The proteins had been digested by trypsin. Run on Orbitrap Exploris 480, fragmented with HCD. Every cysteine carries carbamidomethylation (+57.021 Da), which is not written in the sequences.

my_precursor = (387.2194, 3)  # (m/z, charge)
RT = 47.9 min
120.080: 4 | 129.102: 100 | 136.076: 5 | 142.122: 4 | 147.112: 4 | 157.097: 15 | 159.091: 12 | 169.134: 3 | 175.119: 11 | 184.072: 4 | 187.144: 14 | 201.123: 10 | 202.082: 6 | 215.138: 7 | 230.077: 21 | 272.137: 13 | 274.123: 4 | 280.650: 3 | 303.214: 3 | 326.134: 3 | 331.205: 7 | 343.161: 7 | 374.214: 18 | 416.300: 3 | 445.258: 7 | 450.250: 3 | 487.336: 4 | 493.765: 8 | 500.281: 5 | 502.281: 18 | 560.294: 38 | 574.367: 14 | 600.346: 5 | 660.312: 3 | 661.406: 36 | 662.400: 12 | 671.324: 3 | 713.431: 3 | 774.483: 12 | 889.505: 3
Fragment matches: 175.119 y1 | 303.214 y2 | 416.300 y3 | 487.336 y4 | 574.367 y5 | 661.406 y6 | 331.205 y6++ | 774.483 y7 | 889.505 y8 | 445.258 y8++ | 502.281 y9++ | 157.097 b2 | 493.765 y9-NH3++ | 129.102 a2 | 201.123 int(LS) | 202.082 int(ND-CO) | 230.077 int(ND) | 343.161 int(NDL)
Shortlist: {"GVNDLSSALKR": "99%"}
Mods: none; Chemical formula: C48H86N16O17; Calculated mass: 1158.6357 Da; Mass error: +0.6 ppm; Matched intensity: 63%; Bonds covered: 9 of 10; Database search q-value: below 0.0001; Order not fixed by the main ion series: G1-V2